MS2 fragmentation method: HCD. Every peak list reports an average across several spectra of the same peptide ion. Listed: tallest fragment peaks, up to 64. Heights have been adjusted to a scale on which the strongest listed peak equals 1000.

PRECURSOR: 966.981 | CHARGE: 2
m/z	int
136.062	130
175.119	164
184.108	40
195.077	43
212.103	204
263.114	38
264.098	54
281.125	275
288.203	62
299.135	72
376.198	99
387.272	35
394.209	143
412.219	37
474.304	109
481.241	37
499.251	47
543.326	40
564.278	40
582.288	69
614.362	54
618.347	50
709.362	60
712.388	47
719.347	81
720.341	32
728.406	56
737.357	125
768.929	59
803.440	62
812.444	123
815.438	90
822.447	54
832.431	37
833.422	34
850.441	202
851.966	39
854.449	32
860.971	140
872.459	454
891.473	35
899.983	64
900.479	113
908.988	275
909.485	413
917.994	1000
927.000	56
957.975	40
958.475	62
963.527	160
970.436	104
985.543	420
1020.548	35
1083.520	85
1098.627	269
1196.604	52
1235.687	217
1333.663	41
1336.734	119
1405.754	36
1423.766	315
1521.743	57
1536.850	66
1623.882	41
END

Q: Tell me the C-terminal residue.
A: R, that is, arginine.

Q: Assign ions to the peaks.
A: y1 +R = 175.119 | y2 +I = 288.203 | y3 +V = 387.272 | y4 +S = 474.304 | y9 = 970.436 | y10 +L = 1083.520 | y11 +L = 1196.604 | y12 +H = 1333.663 | y14 +ST = 1521.743 | b2 +NP = 212.103 | b3 +S = 299.135 | b4 +I = 412.219 | b5 +S = 499.251 | b7 +TH = 737.357 | b8 +L = 850.441 | b9 +L = 963.527 | b10 +G = 1020.548 | y5-H3PO4 = 543.326 | y6-H3PO4 = 614.362 | y7-H3PO4 = 728.406 | y8-H3PO4 = 815.438 | y9-H3PO4 = 872.459 | y10-H3PO4 = 985.543 | y11-H3PO4 = 1098.627 | y12-H3PO4 = 1235.687 | y12-H3PO4++ = 618.347 | y13-H3PO4 = 1336.734 | y14-H3PO4 = 1423.766 | y14-H3PO4++ = 712.388 | y15-H3PO4 = 1536.850 | y15-H3PO4++ = 768.929 | y16-H3PO4 = 1623.882 | y16-H3PO4++ = 812.444 | y17-H3PO4++ = 860.971 | b2-NH3 = 195.077 | b3-H2O = 281.125 | b4-H2O = 394.209 | b5-H2O = 481.241 | b6-H2O = 582.288 | b7-H2O = 719.347 | b8-H2O = 832.431 | b8-NH3 = 833.422 | a2 = 184.108 | a7 = 709.362 | a8 = 822.447 | p-H3PO4++ = 917.994 | p-H2O++ = 957.975 | p-NH3++ = 958.475 | b7-H2O isotope = 720.341

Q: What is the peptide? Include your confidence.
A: NPSISTHLLGSNAS(ph)SVIR
Estimated probability: 0.90
Next best: NPSISTHLLGSNASS(ph)VIR [0.05]
Localization is not certain.

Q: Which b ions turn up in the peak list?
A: b2, b3, b4, b5, b7, b8, b9 and b10.